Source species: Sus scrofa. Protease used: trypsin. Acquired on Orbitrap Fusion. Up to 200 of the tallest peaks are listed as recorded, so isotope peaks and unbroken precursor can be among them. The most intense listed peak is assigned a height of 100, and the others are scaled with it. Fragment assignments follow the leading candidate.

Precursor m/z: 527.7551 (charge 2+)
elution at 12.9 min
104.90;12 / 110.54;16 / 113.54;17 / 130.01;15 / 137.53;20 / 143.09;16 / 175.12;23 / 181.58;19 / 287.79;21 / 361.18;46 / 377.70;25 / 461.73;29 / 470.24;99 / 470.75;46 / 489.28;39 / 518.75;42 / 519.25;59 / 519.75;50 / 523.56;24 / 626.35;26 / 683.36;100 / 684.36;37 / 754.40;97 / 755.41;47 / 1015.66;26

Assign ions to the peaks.
683.36 = y6, 470.24 = y9²⁺, 754.40 = y7, 519.25 = parent-NH3²⁺, 519.75 = parent-NH3²⁺ iso1, 755.41 = y7 iso1, 361.18 = y3, 470.75 = y9²⁺ iso1, 518.75 = parent-H2O²⁺, 489.28 = y4, 461.73 = y9-NH3²⁺, 377.70 = y7²⁺, 175.12 = y1

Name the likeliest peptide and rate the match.
  DGQAGHKGER | 99%

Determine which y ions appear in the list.
y1, y3, y4, y6, y7 and y9.